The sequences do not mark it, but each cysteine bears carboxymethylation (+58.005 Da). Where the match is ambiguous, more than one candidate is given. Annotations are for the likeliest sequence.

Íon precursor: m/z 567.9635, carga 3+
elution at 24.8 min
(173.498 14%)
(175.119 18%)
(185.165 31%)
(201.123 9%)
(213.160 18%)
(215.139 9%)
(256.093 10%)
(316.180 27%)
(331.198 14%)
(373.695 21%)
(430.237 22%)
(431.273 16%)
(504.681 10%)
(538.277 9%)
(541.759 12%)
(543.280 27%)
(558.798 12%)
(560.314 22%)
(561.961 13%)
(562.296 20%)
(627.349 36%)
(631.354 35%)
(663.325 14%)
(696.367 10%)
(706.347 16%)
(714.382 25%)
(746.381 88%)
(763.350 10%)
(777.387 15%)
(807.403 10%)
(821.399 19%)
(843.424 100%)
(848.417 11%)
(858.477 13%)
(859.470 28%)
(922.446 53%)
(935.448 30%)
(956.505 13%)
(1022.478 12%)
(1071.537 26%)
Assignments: y1 +R at 175.119, y3 +QK at 431.273, y4 +E at 560.314, y5 +A at 631.354, y5^2 at 316.180, y6 +D at 746.381, y6^2 at 373.695, y7 +L at 859.470, y7^2 at 430.237, y9^2 +SE at 538.277, b5 at 627.349, b6 +S at 714.382, b7 +E at 843.424, b8 +L at 956.505, b9 +D at 1071.537, b6-H2O at 696.367, p-H2O^3 at 561.961, p-NH3^3 at 562.296
Proposed peptides: {"VRELESELDAEQKR": 0.99}
PTMs: none; Elemental formula: C70H120N22O27; Calculated mass: 1700.8693 Da; Mass error: -0.4 ppm; Explained intensity: 59%; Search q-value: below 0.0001; Precursor neutral mass: 1700.869 Da; Residues the ladder does not order: V1-E5, Q12-K13

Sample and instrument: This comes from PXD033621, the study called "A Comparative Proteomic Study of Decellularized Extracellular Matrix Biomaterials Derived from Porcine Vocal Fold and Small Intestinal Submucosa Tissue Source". Organism of origin: Sus scrofa. Sample details: material: vocal fold; treatment: native (not decellularized). Enzyme used for proteolysis: trypsin. Measured on Orbitrap Fusion.